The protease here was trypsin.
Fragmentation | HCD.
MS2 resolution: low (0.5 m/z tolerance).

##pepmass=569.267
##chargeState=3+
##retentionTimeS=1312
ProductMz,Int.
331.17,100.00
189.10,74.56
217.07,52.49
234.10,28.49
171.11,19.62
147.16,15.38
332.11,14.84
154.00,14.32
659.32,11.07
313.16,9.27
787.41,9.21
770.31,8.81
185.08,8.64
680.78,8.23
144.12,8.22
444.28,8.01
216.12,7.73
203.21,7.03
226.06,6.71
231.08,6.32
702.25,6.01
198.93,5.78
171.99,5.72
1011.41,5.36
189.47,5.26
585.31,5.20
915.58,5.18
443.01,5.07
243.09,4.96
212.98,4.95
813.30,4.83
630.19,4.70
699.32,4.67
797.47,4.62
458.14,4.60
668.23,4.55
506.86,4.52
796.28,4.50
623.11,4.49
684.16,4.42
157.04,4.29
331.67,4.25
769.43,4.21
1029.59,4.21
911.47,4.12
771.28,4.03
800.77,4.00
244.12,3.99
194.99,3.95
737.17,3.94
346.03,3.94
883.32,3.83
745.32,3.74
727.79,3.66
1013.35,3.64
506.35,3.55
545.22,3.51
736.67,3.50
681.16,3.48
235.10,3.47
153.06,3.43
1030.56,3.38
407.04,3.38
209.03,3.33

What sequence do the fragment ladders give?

The precursor at m/z 569.267, charge 3+, has a neutral mass of 1704.779 Da.

y ladder (C-terminus first), start = water + proton (19.018):
y1 147.16: +128.14 = K/Q
y2 234.10: +86.94 = S
y3 331.17: +97.07 = P
y4 444.28: +113.11 = L/I
y5 545.22: +100.94 = T
y6 659.32: +114.10 = N
y7 787.41: +128.09 = K/Q
y8 915.58: +128.17 = K/Q
y9 1029.59: +114.01 = N
Spacing between the final y ion and MH+: 676.20 = a stretch that the mass alone does not identify

b series (read from the N-terminus; start 1.007, a proton):
b2 217.07: +216.06 = a gap, perhaps D + T, or E + S
b3 346.03: +128.96 = E

Joining the ladders at b 346.03 and y 1029.59: 331.17 = a stretch that the mass alone does not identify

These steps get as far as <gap 216.06>E<gap 331.17>N(K/Q)(K/Q)NTLPS(K/Q), leaving the gaps open. Each L may be isoleucine.

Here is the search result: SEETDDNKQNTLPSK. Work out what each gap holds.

The gap of 216.06 is SE, calculated 216.075.
The gap of 331.17 is TDD, calculated 331.102.
Whole peptide: calculated 1704.780 Da, measured 1704.779.

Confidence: 0.99
Peaks accounted for:
| m/z | ion |
|---|---|
| 147.16 | y1 |
| 234.10 | y2 |
| 331.17 | y3 |
| 444.28 | y4 |
| 545.22 | y5 |
| 659.32 | y6 |
| 787.41 | y7 |
| 915.58 | y8 |
| 1029.59 | y9 |
| 680.78 | y12++ |
| 745.32 | y13++ |
| 217.07 | b2 |
| 346.03 | b3 |
| 216.12 | y2-H2O |
| 313.16 | y3-H2O |
| 769.43 | y7-H2O |
| 770.31 | y7-NH3 |
| 189.10 | a2 |
| 1030.56 | y9 iso1 |